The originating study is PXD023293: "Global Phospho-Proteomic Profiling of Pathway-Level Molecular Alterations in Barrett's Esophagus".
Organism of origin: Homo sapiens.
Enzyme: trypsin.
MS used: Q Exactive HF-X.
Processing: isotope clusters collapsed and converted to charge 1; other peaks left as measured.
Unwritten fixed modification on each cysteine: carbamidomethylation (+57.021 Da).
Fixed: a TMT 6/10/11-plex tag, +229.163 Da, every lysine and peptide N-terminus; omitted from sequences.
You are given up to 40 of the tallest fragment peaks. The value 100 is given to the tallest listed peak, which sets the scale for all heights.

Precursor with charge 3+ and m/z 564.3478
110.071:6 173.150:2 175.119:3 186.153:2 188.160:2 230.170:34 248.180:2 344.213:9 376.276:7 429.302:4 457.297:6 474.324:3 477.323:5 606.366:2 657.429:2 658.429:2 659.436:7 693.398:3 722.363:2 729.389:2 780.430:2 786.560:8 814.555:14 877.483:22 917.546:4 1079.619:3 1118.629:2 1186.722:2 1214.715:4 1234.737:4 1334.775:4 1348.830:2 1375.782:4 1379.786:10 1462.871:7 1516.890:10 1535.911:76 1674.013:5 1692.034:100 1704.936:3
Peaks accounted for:
- 230.170: whole tag
- 344.213: b(1)
- 376.276: y(1)
- 429.302: a(2)
- 457.297: b(2)
- 477.323: y(2)
- 606.366: y(3)
- 693.398: y(4)
- 780.430: y(5)
- 786.560: a(3)
- 814.555: b(3)
- 877.483: y(6)
- 1186.722: a(7)
- 1214.715: b(7)
- 1234.737: y(7)
What it could be:
  NLKPSSETK [99%]
Modifications: only the fixed ones; Molecular formula: C66[13C]12H134N15[15N]3O22; Calculated monoisotopic mass: 1690.0234 Da; Explained intensity: 32%; Cleavages seen: 8 of 8; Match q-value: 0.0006; Measured neutral mass: 1690.022 Da